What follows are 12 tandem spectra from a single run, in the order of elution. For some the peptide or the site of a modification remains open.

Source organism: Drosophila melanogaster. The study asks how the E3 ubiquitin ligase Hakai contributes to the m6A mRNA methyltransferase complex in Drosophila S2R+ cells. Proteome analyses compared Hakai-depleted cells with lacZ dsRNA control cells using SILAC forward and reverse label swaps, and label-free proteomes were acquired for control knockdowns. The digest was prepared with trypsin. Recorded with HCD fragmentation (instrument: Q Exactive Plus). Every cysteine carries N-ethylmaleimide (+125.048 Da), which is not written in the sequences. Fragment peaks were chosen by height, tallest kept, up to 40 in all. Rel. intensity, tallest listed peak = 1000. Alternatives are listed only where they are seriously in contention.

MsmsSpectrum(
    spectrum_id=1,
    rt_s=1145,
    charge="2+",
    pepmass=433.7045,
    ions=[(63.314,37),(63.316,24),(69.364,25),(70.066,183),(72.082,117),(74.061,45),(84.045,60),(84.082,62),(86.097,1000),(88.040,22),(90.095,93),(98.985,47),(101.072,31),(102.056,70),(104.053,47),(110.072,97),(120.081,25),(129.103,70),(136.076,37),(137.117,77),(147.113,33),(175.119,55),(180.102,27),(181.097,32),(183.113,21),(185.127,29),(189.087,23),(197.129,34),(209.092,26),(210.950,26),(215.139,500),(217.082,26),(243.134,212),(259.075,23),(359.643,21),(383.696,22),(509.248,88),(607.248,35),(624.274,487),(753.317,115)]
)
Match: LEN(deam)GNYR 95%
Modified residues: deamidation on N3
Formula: C36H55N11O14
Interpreted peaks:
- imm(E-H2O), 84.045
- imm(L/I), 86.097
- imm(E), 102.056
- imm(Y), 136.076
- y1+, 175.119
- a2+, 215.139
- b2+, 243.134
- y4+, 509.248
- y5-NH3+, 607.248
- y5+, 624.274
- y6+, 753.317

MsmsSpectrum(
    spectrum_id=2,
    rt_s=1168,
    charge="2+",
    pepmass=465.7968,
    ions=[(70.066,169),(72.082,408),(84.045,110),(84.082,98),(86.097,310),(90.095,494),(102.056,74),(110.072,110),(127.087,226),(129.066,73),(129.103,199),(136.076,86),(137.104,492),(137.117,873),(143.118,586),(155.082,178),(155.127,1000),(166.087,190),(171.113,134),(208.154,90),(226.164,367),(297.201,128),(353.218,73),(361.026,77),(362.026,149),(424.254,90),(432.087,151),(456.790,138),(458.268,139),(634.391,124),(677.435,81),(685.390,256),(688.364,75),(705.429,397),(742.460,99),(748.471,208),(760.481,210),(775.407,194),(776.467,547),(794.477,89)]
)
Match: GISR(+10)PIAAK(+8) 99%
Modified residues: a heavy SILAC label on R4 and a heavy SILAC label on K9
Formula: C28[13C]12H73N7[15N]6O11
Interpreted peaks:
- imm(P), 70.066
- imm(L/I), 86.097
- y1-H2O+, 137.117
- a2+, 143.118
- y1+, 155.127
- b2+, 171.113
- y2-H2O+, 208.154
- y2+, 226.164
- y3+, 297.201
- b7++, 353.218
- b4+, 424.254
- parent-H2O++, 456.790
- b6+, 634.391
- a7+, 677.435
- b7+, 705.429
- a8+, 748.471
- y7+, 760.481
- b8+, 776.467

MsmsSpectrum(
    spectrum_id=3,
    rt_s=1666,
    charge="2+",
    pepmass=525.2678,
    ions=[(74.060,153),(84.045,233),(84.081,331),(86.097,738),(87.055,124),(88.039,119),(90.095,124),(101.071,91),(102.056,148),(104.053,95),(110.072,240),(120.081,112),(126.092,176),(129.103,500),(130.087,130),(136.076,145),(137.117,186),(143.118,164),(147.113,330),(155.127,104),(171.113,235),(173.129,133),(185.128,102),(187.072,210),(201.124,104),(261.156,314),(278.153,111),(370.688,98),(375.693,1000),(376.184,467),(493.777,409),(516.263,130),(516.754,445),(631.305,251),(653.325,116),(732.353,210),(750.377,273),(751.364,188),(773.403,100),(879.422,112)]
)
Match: (ac)-KFTPSADNK 75% or K(ac)FTPSADNK 15%
Interpreted peaks (top candidate):
- imm(T), 74.060
- imm(K-NH3), 84.081
- imm(N), 87.055
- imm(D), 88.039
- imm(F), 120.081
- y1-H2O+, 129.103
- y1-NH3+, 130.087
- a1+, 143.118
- y1+, 147.113
- b1+, 171.113
- y2+, 261.156
- y3+, 376.184
- parent-H2O++, 516.263
- parent-NH3++, 516.754
- y6+, 631.305
- y7+, 732.353
- y8+, 879.422

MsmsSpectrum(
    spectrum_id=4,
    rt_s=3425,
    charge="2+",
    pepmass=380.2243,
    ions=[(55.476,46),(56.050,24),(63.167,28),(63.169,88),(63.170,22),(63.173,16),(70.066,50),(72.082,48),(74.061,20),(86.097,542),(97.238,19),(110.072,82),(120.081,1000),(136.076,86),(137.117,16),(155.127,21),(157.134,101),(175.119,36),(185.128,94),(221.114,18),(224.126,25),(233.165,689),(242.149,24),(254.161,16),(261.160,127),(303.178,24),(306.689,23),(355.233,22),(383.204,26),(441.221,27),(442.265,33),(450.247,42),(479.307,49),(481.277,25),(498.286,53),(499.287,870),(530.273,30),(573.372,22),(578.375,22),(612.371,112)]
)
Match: FLGSLGR(+10) 99%
Modified residues: a heavy SILAC label on R7
Formula: C28[13C]6H56N6[15N]4O9
Interpreted peaks:
- imm(L/I), 86.097
- imm(F), 120.081
- y1+, 185.128
- a2+, 233.165
- y2+, 242.149
- b2+, 261.160
- y6++, 306.689
- y3+, 355.233
- y4+, 442.265
- y5-H2O+, 481.277
- y5+, 499.287
- y6+, 612.371

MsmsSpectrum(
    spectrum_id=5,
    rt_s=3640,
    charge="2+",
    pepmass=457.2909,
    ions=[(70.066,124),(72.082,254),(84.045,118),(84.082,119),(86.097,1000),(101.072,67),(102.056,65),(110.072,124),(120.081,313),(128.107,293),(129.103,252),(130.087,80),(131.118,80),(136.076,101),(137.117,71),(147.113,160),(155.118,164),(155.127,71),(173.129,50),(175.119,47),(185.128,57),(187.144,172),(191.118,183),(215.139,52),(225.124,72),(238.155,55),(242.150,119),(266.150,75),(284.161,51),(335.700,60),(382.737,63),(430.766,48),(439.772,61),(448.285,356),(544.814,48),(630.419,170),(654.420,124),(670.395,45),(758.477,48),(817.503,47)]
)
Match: (ac)-LQELLKK 45%
Interpreted peaks:
- imm(E-H2O), 84.045
- imm(K-NH3), 84.082
- imm(L/I), 86.097
- imm(Q), 101.072
- imm(E), 102.056
- a1+, 128.107
- y1-H2O+, 129.103
- y1-NH3+, 130.087
- y1+, 147.113
- b2-H2O+, 266.150
- b2+, 284.161
- parent-H2O++, 448.285
- y5+, 630.419
- y6+, 758.477

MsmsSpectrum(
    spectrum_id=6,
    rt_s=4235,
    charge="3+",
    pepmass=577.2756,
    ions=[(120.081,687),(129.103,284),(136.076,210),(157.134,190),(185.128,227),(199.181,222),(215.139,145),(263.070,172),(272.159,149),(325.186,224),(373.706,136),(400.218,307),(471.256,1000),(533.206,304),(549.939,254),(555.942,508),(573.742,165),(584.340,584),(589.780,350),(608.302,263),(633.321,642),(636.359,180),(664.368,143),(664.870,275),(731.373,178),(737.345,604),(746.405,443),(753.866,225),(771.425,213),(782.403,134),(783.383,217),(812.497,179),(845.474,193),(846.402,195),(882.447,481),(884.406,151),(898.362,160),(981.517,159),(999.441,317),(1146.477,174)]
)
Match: SAR(+10)PADEFDM(ox)LAQSR(+10) 99%
Modified residues: a heavy SILAC label on R3, oxidation on M10 and a heavy SILAC label on R15
Formula: C58[13C]12H112N14[15N]8O26S
Interpreted peaks:
- imm(F), 120.081
- y1+, 185.128
- DM(ox) internal, 263.070
- y2+, 272.159
- b3+, 325.186
- y3+, 400.218
- y4+, 471.256
- parent-CH4SO+++, 555.942
- b10++, 573.742
- y5+, 584.340
- b6+, 608.302
- y6+, 731.373
- b7+, 737.345
- y7-CH4SO+, 782.403
- y7+, 846.402
- b8+, 884.406
- b9+, 999.441
- b10+, 1146.477

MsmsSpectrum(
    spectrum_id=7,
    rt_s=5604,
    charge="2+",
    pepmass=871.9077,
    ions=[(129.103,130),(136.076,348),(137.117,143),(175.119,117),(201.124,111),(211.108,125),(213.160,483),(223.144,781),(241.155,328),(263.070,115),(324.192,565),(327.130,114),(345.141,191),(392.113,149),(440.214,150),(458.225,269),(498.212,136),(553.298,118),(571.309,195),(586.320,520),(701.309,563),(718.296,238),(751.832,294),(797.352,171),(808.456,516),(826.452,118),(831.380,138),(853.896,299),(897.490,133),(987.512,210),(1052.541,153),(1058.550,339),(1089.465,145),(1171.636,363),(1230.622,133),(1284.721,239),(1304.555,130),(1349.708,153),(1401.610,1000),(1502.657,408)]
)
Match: M(ox)DEPTVTVGVDGSVYR isolated at M+2 45%
Interpreted peaks:
- imm(Y), 136.076
- y1+, 175.119
- b2+, 263.070
- b3+, 392.113
- y10+, 1052.541
- y13+, 1349.708

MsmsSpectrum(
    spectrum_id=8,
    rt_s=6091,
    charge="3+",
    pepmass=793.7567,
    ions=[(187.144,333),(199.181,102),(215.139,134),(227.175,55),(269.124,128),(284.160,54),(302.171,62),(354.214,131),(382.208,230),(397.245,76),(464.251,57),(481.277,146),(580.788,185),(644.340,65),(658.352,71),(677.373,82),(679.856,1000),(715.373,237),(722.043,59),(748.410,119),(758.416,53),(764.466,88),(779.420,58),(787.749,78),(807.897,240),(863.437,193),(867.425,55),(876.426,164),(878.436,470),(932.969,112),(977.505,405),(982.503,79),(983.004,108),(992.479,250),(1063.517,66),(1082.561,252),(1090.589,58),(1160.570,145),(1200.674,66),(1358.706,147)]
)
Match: TLSIVLHPDKNPAEDANIQFR isolated at M+1 99%
Modified residues: none
Formula: C105H168N30O33
Interpreted peaks:
- a2+, 187.144
- b2+, 215.139
- b3-H2O+, 284.160
- b3+, 302.171
- b4-H2O+, 397.245
- y10++, 580.788
- y5+, 677.373
- y19+++, 722.043
- y6+, 748.410
- b14++, 758.416
- b7+, 764.466
- parent-NH3+++, 787.749
- y14++, 807.897
- y7+, 863.437
- y15-H2O++, 867.425
- y15++, 876.426
- y16++, 932.969
- y17++, 982.503
- y17++ 13C, 983.004
- y8+, 992.479
- y9+, 1063.517
- y19++, 1082.561
- y10+, 1160.570
- b11-H2O+, 1200.674

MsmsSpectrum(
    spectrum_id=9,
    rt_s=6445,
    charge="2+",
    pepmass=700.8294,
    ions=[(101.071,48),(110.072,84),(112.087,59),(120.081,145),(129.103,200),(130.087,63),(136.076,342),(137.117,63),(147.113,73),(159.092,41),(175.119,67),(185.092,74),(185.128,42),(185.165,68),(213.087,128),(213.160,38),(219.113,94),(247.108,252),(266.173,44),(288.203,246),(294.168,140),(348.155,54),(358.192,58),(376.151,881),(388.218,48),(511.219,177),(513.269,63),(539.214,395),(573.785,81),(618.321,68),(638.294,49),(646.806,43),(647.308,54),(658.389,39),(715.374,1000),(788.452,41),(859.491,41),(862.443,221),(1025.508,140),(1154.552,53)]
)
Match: (+26)-YGEYFPGTGDLR 90%
Modified residues: an acetaldehyde adduct on the N-terminus
Interpreted peaks:
- imm(R-NH3), 112.087
- imm(F), 120.081
- imm(Y), 136.076
- y1+, 175.119
- a2+, 219.113
- b2+, 247.108
- y2+, 288.203
- a3+, 348.155
- y7++, 358.192
- b3+, 376.151
- a4+, 511.219
- b4+, 539.214
- y6+, 618.321
- y7+, 715.374
- y8+, 862.443
- y9+, 1025.508
- y10+, 1154.552

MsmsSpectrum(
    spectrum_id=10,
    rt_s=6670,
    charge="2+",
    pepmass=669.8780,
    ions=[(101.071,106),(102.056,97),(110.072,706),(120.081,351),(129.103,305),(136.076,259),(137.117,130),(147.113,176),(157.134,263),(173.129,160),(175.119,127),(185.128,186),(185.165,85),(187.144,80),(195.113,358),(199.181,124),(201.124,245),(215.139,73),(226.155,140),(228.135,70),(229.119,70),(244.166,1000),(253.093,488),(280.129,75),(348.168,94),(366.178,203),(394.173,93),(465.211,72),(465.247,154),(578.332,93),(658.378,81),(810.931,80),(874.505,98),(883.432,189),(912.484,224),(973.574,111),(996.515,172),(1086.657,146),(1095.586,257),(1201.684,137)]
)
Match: HDIVLSW(diox)IVPK 85%
Modified residues: dioxidation on W7
Formula: C63H99N15O17
Interpreted peaks:
- imm(H), 110.072
- y1-H2O+, 129.103
- y1+, 147.113
- LS-CO internal, 173.129
- LS internal, 201.124
- y2-H2O+, 226.155
- DI internal, 229.119
- y2+, 244.166
- b2+, 253.093
- b3-H2O+, 348.168
- b3+, 366.178
- b4+, 465.247
- b5+, 578.332
- y7+, 874.505
- b7+, 883.432
- y8+, 973.574
- b8+, 996.515
- y9+, 1086.657
- b9+, 1095.586
- y10+, 1201.684

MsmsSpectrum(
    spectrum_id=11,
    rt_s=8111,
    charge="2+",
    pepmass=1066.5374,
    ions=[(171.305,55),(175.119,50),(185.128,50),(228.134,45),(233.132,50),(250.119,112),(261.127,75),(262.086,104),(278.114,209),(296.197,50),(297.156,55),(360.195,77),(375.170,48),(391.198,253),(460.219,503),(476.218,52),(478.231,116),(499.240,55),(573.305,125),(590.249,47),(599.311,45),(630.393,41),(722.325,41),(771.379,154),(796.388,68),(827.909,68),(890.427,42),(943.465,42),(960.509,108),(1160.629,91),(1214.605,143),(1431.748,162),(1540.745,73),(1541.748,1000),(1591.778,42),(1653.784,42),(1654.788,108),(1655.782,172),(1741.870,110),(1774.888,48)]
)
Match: NYISIPTEPVQELENYGR(+10) 90%
Modified residues: a heavy SILAC label on R18
Formula: C88[13C]6H144N20[15N]4O32
Interpreted peaks:
- y1+, 185.128
- VQ internal, 228.134
- a2+, 250.119
- b2+, 278.114
- b3+, 391.198
- b4-H2O+, 460.219
- b4+, 478.231
- b5-H2O+, 573.305
- y13++, 771.379
- y7+, 890.427
- y10+, 1214.605
- y13+, 1541.748
- y15+, 1741.870

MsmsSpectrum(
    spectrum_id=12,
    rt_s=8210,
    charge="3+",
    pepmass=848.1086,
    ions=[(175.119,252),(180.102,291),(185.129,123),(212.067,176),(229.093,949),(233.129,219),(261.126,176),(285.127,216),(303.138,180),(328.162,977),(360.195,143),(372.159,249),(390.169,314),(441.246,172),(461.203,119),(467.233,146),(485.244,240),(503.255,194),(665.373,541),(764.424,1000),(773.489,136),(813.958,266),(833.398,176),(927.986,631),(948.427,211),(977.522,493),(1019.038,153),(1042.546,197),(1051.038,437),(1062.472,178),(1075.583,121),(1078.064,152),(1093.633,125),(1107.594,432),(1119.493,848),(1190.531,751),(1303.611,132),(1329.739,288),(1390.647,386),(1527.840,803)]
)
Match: NNVLM(ox)VCVPTPEDSKATSLLLR isolated at M+1 90%
Modified residues: oxidation on M5
Formula: C109H185N29O36S2
Interpreted peaks:
- y1+, 175.119
- b2-NH3+, 212.067
- b2+, 229.093
- LM(ox) internal, 261.126
- b3+, 328.162
- VLM(ox) internal, 360.195
- b4+, 441.246
- y12++, 665.373
- y14++, 764.424
- y7+, 773.489
- y15++, 813.958
- y16++, 927.986
- y17++, 977.522
- y18-CH4SO++, 1019.038
- y18++, 1051.038
- y12+, 1329.739
- y14+, 1527.840